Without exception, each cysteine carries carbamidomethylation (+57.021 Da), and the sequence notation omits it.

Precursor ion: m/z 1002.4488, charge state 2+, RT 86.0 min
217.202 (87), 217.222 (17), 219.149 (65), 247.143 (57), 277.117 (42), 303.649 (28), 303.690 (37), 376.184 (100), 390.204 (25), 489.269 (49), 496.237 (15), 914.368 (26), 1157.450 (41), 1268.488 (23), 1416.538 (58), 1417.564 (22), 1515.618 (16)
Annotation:
496.237: y4
914.368: y8
1157.450: y10
1416.538: y12
1515.618: y13
247.143: b2
376.184: b3
489.269: b4
1268.488: y11-NH3
219.149: a2
277.117: int FE
Candidate peptides:
1. VFELVMQDQSTDDFDSK (90%)
Calculated monoisotopic mass: 2002.8830 Da | Share of listed intensity explained: 69% | Protein: ATP-dependent helicase/deoxyribonuclease subunit B (rexB, Q8DT75) | Residues: 790-806 | Order not fixed by the main ion series: V1-F2, M6-Q7, D8-Q9, S10-D13, F14-K17

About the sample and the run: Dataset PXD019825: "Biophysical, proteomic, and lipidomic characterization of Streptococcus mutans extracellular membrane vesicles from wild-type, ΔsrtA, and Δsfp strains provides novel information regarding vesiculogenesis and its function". Organism: Streptococcus mutans serotype C. Sample details: material: cytoplasmic membrane; medium: Terleckyj defined medium; genotype: wild type. Enzyme used for proteolysis: trypsin. What were the spectra measured on? Q Exactive HF.